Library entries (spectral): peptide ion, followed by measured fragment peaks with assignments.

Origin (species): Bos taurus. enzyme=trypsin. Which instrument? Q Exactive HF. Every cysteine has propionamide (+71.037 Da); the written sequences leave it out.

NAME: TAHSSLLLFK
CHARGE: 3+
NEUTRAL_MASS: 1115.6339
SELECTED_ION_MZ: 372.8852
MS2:
* {84.081, 116} imm K-NH3
* {86.097, 999} imm L/I
* {101.060, 63}
* {110.071, 76} imm H
* {120.081, 136} imm F
* {123.281, 53}
* {129.054, 175}
* {129.102, 160} y1-H2O
* {130.086, 118} y1-NH3
* {147.065, 51}
* {147.112, 293} y1
* {150.725, 48}
* {170.117, 108}
* {191.772, 53}
* {209.103, 74} int. AH
* {233.164, 118}
* {276.106, 56}
* {285.010, 86}
* {285.154, 162}
* {294.182, 302} y2
* {294.957, 51}
* {303.556, 95}
* {303.591, 57}
* {310.151, 103} b3
* {317.188, 61}
* {355.069, 136}
* {357.067, 85}
* {407.260, 246} y3
* {466.202, 191} b5-H2O
* {480.044, 55}
* {484.212, 89} b5
* {520.353, 119} y4
* {561.278, 60}
* {579.287, 128} b6-H2O
* {597.294, 115} b6
* {680.721, 66}
$$$$
Confidence in the match: 99%

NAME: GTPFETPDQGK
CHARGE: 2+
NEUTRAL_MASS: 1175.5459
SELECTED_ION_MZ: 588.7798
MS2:
* {84.081, 250} imm K-NH3
* {86.097, 193}
* {101.071, 123} imm Q
* {110.072, 219}
* {120.081, 240} imm F
* {129.102, 423} y1-H2O
* {130.086, 179} y1-NH3
* {131.082, 120} a2
* {136.076, 177}
* {147.113, 263} y1
* {159.077, 115} b2
* {169.135, 116}
* {171.149, 190}
* {175.120, 140}
* {199.143, 137}
* {201.123, 141}
* {216.098, 112}
* {217.133, 514}
* {235.119, 261}
* {245.128, 437}
* {285.133, 147}
* {303.563, 123}
* {310.176, 94}
* {318.130, 83}
* {332.193, 91} y3
* {362.204, 89}
* {374.170, 144} int. PFE
* {482.237, 164}
* {491.242, 999}
* {496.227, 109}
* {509.745, 845} y9++
* {539.770, 580}
* {544.273, 351} y5
* {579.778, 102} precursor-H2O++
* {645.320, 207} y6
* {697.351, 241}
* {744.685, 90}
* {752.408, 142}
* {756.350, 117} y7-H2O
* {757.364, 86}
* {774.361, 445} y7
* {844.416, 337}
* {908.507, 96}
* {921.424, 260} y8
* {979.540, 123}
* {981.478, 169}
* {1018.475, 105} y9
* {1086.924, 86}
$$$$
Confidence in the match: 99%